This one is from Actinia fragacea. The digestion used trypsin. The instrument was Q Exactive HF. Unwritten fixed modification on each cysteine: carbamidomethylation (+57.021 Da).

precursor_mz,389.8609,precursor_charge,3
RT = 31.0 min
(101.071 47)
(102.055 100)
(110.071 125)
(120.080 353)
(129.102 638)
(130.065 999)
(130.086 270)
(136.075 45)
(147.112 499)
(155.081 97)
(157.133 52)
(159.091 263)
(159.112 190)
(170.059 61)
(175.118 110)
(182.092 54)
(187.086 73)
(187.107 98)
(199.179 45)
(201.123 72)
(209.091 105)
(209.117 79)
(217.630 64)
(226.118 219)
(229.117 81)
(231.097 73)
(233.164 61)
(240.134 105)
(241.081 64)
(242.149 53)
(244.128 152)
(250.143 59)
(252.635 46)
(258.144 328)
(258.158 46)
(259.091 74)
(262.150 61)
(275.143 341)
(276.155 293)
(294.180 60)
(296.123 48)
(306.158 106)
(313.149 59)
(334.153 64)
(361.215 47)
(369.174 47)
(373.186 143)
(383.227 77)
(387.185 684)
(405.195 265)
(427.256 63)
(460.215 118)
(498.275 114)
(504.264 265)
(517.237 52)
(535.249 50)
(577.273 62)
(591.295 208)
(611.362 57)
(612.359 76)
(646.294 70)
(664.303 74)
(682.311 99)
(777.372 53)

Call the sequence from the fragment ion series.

With a charge of 3+, the precursor at m/z 389.8609 amounts to 1166.561 Da as a neutral molecule.

Here is the y series, read from the C-terminus and starting from water plus a proton (19.018):
y1 147.112: +128.094 = K
y2 276.155: +129.043 = E
y3 405.195: +129.040 = E
y4 504.264: +99.069 = V
y5 591.295: +87.031 = S
y6 777.372: +186.077 = W
Whole peptide (MH+) minus the last y ion: 390.20 = an unresolved gap

b ladder, starting at 1.007 for a proton, read from the N-terminus:
b2 244.128: +243.121 = a gap that may be D + K, or G + W, or R + S (this step gives no order)
b4 577.273: +333.145 = a gap that may be F + W (this step gives no order)
b5 664.303: +87.030 = S

Joining the ladders at b 244.128 and y 777.372: 147.08 = F

So far the sequence reads [gap 243.121]FWSVEEK, with masses in place of the unread parts.

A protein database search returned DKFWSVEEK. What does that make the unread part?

- DK: calculated 243.122, observed 243.121
The whole peptide comes to 1166.561 Da, against 1166.561 measured.

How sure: 99%
Identified fragments: 130.065: y2-NH3++, 387.185: y3-H2O+, 129.102: y1-H2O+, 147.112: y1+, 120.080: imm. F, 258.144: y2-H2O+, 276.155: y2+, 130.086: y1-NH3+, 504.264: y4+, 405.195: y3+, 159.091: imm. W, 226.118: b2-H2O+, 591.295: y5+, 159.112: int(SV-CO), 244.128: b2+, 373.186: b3-H2O+, 306.158: int(FW-CO), 102.055: imm. E, 187.107: int(SV), 229.117: int(VE), 664.303: b5+, 259.091: int(EE), 231.097: int(EE-CO), 201.123: int(VE-CO), 646.294: b5-H2O+, 241.081: int(EE-H2O), 334.153: int(FW), 577.273: b4+, 777.372: y6+, 252.635: y4++